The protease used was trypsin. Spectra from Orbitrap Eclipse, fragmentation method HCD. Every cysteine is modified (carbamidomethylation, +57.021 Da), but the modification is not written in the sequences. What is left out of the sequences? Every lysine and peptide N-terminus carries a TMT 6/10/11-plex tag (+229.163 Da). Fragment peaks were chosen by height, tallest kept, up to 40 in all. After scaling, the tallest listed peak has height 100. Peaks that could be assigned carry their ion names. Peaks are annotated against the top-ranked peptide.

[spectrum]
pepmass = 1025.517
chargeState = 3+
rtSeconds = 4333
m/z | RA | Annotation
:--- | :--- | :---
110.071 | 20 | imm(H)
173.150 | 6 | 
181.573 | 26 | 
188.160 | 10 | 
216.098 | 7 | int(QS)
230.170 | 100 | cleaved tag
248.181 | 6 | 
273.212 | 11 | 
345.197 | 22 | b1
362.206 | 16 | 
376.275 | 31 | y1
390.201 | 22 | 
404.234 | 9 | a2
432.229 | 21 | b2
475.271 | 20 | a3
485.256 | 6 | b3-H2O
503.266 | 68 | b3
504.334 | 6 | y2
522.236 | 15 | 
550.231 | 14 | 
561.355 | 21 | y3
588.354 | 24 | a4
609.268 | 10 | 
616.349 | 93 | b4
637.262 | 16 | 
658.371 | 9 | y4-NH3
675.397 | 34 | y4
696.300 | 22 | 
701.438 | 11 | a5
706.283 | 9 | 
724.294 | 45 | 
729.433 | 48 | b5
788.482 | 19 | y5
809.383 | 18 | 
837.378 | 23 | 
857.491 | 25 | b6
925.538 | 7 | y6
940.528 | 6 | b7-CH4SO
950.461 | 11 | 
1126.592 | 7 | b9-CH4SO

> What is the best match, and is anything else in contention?
DSALIQM(ox)ADGNQSQLAM(ox)NHLNGQK, 0.99

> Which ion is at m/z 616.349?
That's b4 at m/z 616.349, in other words the first 4 residues (DSAL), charge 1+.

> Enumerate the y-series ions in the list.
y1, y2, y3, y4, y5 and y6.

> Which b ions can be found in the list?
b1, b2, b3, b4, b5 and b6.